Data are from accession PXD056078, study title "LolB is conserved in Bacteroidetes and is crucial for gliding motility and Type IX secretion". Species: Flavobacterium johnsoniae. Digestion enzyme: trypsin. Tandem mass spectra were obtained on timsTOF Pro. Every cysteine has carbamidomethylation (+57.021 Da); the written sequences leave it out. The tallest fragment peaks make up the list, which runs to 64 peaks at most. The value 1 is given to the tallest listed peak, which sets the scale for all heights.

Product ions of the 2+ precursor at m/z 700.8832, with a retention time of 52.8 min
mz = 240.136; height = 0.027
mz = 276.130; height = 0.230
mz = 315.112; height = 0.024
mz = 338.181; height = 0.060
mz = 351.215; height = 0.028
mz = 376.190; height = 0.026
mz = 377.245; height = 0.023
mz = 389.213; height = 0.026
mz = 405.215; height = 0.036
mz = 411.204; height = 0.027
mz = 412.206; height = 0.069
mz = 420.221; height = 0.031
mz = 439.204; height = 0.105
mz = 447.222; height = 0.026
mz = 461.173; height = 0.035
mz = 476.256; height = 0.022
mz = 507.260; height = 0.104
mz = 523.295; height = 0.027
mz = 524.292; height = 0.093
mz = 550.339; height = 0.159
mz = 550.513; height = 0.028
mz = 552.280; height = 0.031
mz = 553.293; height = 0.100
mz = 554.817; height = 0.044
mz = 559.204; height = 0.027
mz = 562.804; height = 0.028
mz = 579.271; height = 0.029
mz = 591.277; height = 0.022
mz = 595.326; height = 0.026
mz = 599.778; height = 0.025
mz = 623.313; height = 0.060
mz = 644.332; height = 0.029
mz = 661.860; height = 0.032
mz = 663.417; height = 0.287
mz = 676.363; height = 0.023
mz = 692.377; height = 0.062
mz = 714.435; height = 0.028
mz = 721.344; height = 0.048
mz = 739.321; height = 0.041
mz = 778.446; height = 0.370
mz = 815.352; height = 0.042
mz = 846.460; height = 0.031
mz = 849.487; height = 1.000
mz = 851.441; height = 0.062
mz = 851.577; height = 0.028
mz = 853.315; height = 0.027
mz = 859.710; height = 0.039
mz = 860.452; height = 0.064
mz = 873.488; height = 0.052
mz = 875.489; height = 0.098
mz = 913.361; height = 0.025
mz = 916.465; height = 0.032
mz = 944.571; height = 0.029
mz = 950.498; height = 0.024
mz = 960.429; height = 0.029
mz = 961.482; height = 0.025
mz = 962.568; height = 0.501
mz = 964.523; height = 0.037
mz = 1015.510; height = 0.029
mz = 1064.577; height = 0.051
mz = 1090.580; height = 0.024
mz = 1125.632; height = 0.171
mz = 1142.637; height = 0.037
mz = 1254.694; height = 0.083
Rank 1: FGAYLADLIVYR, very strong, 99%
Elemental formula: C68H101N15O17
Theoretical neutral mass: 1399.7500 Da
Mass error: +1.3 ppm
Explained intensity: 65%
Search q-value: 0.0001
From protein: DNA segregation ATPase FtsK/SpoIIIE, S-DNA-T family (SAMN05444388_106152, A0A1M5Q2U8)
Species: Flavobacterium johnsoniae
Precursor neutral mass: 1399.752 Da
Annotation: 276.13 -> b3; 338.18 -> y2; 405.22 -> internal GAYL; 411.20 -> a4; 420.22 -> y3-NH3; 439.20 -> b4; 550.34 -> y4; 552.28 -> b5; 595.33 -> a6; 623.31 -> b6; 663.42 -> y5; 692.38 -> parent-NH3²⁺; 778.45 -> y6; 849.49 -> y7; 851.44 -> b8; 944.57 -> y8-H2O; 962.57 -> y8; 964.52 -> b9; 1125.63 -> y9